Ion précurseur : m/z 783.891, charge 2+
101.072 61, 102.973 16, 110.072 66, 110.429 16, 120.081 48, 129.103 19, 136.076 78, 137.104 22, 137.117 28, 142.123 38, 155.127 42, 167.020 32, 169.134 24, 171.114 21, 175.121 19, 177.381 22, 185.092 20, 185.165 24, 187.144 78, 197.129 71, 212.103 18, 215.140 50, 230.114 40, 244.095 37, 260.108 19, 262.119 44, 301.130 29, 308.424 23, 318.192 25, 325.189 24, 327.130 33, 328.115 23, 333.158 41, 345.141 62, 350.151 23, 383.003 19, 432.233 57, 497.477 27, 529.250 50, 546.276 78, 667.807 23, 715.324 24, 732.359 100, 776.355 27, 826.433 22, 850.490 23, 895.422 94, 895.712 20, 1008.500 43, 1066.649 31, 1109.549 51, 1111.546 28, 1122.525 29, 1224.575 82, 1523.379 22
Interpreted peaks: 101.072 immonium Q, 136.076 immonium Y, 137.117 y_1-H2O, 155.127 y_1, 187.144 a_2, 197.129 b_2-H2O, 212.103 internal TQ-H2O, 215.140 b_2, 230.114 internal TQ, 244.095 internal QD, 301.130 internal WN, 318.192 y_2, 325.189 b_3-H2O, 327.130 internal TQD-H2O, 345.141 internal TQD, 350.151 internal YW, 432.233 y_3, 529.250 y_4-NH3, 546.276 y_4, 715.324 y_5-NH3, 732.359 y_5, 895.422 y_6, 1008.500 y_7, 1109.549 y_8, 1224.575 y_9
Candidates: {"ITQDTLYWNNYK[Label:13C(6)15N(2)]": "99%"}
Molecular formula: C66[13C]6H103N15[15N]2O22; Theoretical neutral mass: 1565.7606 Da; Intensity explained: 61%; Measured neutral mass: 1565.767 Da; Stretches of unproven order: I1-T2

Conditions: Sample organism: Homo sapiens. Quantitative proteomic characterization of stomach (gastric) cancer cell lines using a SILAC-labelled reference proteome as an internal standard. Several gastric cancer cell lines (SNU-1, SNU-5, SNU-16, MKN-45, MKN-74) were analysed with replicates and peptide fractionation. Peptides were produced with trypsin as the protease. The measurements used Q Exactive as the mass spectrometer and HCD for fragmentation.